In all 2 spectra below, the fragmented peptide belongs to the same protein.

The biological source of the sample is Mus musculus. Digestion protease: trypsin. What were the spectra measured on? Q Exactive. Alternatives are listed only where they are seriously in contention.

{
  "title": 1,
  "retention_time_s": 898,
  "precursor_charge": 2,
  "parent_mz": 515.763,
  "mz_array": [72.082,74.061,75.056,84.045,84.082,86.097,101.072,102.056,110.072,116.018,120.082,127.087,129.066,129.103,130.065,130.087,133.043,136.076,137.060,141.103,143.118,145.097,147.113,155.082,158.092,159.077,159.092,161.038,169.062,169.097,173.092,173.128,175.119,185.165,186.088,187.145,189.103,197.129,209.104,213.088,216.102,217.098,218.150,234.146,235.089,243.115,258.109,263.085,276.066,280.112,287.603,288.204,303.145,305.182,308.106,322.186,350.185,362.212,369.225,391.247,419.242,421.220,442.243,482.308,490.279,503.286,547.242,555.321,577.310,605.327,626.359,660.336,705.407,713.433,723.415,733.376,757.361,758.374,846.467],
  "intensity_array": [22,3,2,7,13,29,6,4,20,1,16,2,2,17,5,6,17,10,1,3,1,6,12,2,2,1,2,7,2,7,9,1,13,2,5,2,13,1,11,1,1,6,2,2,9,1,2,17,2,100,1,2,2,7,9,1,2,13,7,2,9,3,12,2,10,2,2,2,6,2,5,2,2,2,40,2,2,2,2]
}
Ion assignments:
84.082	immonium K-NH3
86.097	immonium L/I
110.072	immonium H
120.082	immonium F
129.103	y1-H2O
130.087	y1-NH3
133.043	a1
141.103	int(PA-CO)
147.113	y1
159.077	int(AS)
169.097	int(PA)
209.104	int(HA)
234.146	y2
280.112	a2
305.182	y3
308.106	b2
322.186	int(AIH)
362.212	y7++
419.242	int(PAIH)
442.243	y4
490.279	int(PAIHA)
555.321	y5
577.310	int(PAIHAS)
626.359	y6
705.407	y7-H2O
723.415	y7
Peptide matches:
1) C[Carbamidomethyl]FPAIHASK (confidence 99%)

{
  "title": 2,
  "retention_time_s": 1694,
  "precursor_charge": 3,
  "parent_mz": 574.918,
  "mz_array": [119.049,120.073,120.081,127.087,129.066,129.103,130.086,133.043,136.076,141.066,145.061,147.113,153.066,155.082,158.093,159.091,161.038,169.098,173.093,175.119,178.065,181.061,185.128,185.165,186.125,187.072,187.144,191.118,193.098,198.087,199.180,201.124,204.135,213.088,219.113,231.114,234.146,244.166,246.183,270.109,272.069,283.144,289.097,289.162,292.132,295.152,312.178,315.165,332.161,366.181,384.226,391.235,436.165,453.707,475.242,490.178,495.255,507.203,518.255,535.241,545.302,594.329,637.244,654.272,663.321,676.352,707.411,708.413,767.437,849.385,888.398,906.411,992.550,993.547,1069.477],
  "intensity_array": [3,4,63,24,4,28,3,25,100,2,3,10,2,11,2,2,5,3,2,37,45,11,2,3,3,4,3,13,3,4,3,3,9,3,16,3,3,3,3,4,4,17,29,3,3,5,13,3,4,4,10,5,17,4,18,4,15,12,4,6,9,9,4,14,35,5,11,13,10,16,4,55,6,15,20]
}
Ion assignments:
120.081	immonium F
133.043	a1
136.076	immonium Y
158.093	y1-NH3
175.119	y1
187.072	int(GE)
191.118	int(FA-CO)
219.113	int(FA)
272.069	b2-NH3
289.097	b2
295.152	y2-NH3
312.178	y2
332.161	y5++
366.181	int(FAF)
436.165	b3
453.707	y8++
475.242	y3
490.178	b4-NH3
507.203	b4
535.241	y9++
637.244	b5-NH3
654.272	b5
663.321	y5
849.385	y7
888.398	y8-H2O
906.411	y8
1069.477	y9
Peptide matches:
1) C[Carbamidomethyl]QFAFYGGESTYHR (confidence 99%)

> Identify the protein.
Choline transporter-like protein 2 (Slc44a2, Q8BY89).

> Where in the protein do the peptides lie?
CFPAIHASK (172-180), CQFAFYGGESTYHR (427-440).

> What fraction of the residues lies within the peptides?
23/706 residues (3%).